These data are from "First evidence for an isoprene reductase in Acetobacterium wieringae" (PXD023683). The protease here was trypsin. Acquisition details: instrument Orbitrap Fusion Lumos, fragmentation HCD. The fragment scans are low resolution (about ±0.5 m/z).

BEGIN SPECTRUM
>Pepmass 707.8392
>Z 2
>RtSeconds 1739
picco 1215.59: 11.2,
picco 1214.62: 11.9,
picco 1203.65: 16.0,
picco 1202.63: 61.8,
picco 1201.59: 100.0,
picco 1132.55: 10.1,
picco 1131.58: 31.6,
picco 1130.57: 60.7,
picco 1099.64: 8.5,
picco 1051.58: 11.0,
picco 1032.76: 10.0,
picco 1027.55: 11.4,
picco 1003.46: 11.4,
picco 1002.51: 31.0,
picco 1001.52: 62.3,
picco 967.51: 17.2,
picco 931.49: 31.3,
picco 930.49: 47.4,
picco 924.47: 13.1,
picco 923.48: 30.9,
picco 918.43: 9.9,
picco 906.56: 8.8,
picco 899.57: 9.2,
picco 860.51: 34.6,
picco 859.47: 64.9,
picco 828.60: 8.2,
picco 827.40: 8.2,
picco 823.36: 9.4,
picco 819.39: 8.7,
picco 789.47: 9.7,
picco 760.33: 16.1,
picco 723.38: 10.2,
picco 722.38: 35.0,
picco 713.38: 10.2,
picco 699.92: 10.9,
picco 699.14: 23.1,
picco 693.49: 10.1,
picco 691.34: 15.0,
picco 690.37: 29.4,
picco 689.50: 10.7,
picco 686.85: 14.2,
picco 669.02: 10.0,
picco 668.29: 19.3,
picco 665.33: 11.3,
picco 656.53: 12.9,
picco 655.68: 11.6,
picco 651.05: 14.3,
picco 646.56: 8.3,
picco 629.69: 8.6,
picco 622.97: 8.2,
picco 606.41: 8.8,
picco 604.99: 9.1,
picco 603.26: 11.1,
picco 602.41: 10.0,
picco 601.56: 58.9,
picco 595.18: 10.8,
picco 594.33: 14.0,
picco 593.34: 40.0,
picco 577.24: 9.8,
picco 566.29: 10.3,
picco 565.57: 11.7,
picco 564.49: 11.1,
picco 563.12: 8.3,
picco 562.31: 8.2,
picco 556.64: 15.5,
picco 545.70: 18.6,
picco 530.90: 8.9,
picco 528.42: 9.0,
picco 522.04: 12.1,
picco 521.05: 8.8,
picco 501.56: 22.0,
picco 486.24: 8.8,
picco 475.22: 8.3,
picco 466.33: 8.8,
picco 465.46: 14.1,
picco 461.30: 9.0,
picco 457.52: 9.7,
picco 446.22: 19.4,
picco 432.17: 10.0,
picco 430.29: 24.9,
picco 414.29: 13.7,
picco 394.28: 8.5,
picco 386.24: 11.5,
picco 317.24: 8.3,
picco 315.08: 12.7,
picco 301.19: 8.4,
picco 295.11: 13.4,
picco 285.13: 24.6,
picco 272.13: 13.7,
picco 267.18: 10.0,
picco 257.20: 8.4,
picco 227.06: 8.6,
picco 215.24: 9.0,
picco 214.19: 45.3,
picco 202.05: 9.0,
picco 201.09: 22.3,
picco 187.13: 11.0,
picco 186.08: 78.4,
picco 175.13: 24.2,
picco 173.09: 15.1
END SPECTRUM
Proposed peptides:
- NVAEAAHEFGVDR | confident
Modifications: none
Calculated monoisotopic mass: 1413.6637 Da
Mass error: +0.1 ppm
Explained intensity: 54%
Bonds covered: 10 of 12
Neutral mass: 1413.664 Da
Ions assigned:
  175.13 y1
  446.22 y4
  593.34 y5
  722.38 y6
  859.47 y7
  430.29 y7 2+
  930.49 y8
  1001.52 y9
  1130.57 y10
  1201.59 y11
  601.56 y11 2+
  651.05 y12 2+
  214.19 b2
  285.13 b3
  414.29 b4
  272.13 y2-H2O
  267.18 b3-H2O
  186.08 a2
  257.20 a3
  386.24 a4
  699.14 p-H2O 2+
  594.33 y5 M+1
  723.38 y6 M+1
  860.51 y7 M+1
  931.49 y8 M+1
  1002.51 y9 M+1
  1131.58 y10 M+1
  1202.63 y11 M+1